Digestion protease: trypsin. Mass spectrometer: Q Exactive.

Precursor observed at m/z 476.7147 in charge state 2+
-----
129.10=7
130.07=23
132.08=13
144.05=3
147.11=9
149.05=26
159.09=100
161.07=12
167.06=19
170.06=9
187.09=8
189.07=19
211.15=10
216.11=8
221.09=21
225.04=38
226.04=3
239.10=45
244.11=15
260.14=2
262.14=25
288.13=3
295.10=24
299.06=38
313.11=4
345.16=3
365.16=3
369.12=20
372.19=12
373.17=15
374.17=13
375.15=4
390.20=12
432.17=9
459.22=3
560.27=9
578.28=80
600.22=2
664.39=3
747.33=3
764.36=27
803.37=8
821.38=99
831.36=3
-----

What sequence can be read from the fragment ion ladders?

The neutral mass of the precursor (m/z 476.7147, 2+) is 951.415 Da.

y series | from C-terminus | start H2O + H+ (19.018):
y1 147.11: +128.09 = K
y2 262.14: +115.03 = D
y3 390.20: +128.06 = Q
y5 578.28: +188.08 = a gap consistent with G + M, or S + T
y6 764.36: +186.08 = W
y7 821.38: +57.02 = G
Spacing between the final y ion and MH+: 131.04 = M

Reading the b ions from the N-terminus, with a proton (1.007) as the start:
b2 189.07: +188.06 = a gap consistent with G + M, or S + T
b3 375.15: +186.08 = W

The steps fix MGW[188.08]QDK, where a mass stands for residues that they leave open.

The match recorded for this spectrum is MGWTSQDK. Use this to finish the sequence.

Gap 188.08 -> TS (188.080)
Its calculated mass is 951.412 Da, and the precursor gives 951.415.

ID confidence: high
What each peak is: 159.09: immonium W; 821.38: y(7); 578.28: y(5); 764.36: y(6); 262.14: y(2); 189.07: b(2); 373.17: y(3)-NH3; 244.11: internal-GW; 374.17: y(6)-NH3++; 161.07: a(2); 390.20: y(3); 372.19: y(3)-H2O; 432.17: internal-TSQD; 560.27: y(5)-H2O; 147.11: y(1); 803.37: y(7)-H2O; 216.11: internal-GW-CO; 129.10: y(1)-H2O; 375.15: b(3); 345.16: internal-GWT; 288.13: internal-WT; 747.33: y(6)-NH3; 459.22: y(4)-H2O; 260.14: internal-WT-CO